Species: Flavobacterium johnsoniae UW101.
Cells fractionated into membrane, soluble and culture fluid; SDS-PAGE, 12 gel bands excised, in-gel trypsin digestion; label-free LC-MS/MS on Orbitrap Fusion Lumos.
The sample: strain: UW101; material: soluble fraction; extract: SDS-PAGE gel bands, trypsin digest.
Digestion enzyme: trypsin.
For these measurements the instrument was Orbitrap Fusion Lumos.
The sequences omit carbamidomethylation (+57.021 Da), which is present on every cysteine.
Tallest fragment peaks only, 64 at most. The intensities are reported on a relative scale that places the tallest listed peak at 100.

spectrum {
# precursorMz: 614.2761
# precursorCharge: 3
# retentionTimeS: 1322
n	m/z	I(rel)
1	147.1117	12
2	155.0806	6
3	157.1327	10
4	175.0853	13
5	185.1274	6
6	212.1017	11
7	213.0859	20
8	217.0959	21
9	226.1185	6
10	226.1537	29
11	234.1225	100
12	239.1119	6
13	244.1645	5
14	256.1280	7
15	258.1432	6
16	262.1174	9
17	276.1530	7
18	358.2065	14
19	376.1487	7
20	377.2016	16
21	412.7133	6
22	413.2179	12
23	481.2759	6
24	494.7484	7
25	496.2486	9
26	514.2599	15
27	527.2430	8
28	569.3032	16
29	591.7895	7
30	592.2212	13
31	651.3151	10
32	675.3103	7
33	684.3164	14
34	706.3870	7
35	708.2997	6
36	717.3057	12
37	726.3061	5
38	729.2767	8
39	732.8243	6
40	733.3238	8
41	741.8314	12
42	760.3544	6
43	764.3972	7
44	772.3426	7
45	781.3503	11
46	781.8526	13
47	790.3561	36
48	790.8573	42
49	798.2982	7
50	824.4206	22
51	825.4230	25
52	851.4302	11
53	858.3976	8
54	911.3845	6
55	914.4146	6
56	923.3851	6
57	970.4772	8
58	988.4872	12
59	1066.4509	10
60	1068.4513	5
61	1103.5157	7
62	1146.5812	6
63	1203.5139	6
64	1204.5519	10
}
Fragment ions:
147.1117 y1
276.1530 y2
377.2016 y3
514.2599 y4
651.3151 y5
764.3972 y6
851.4302 y7
988.4872 y8
494.7484 y8(2+)
1103.5157 y9
1204.5519 y10
684.3164 y11(2+)
741.8314 y12(2+)
790.3561 y13(2+)
527.2430 y13(3+)
262.1174 b2
732.8243 b12(2+)
258.1432 y2-H2O
496.2486 y4-H2O
970.4772 y8-H2O
675.3103 y11-H2O(2+)
733.3238 y12-NH3(2+)
781.3503 y13-H2O(2+)
781.8526 y13-NH3(2+)
234.1225 a2
213.0859 internal PD
239.1119 internal HT
376.1487 internal PDY
592.2212 internal PDYTD
729.2767 internal PDYTDH
790.8573 y13(2+) isotope
Interpretation: NFPDYTDHSIHHTEK (prob. 99%)
PTMs: none
Theoretical neutral mass: 1839.8176 Da
Precursor mass error: -6.1 ppm
Cleavages seen: 13 of 14
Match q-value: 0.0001
Protein: Molecular chaperone HSP90 family-like protein (Fjoh_2572, A5FGS4)
Location: 36-50
Protein's organism: Flavobacterium johnsoniae
Measured neutral mass: 1839.806 Da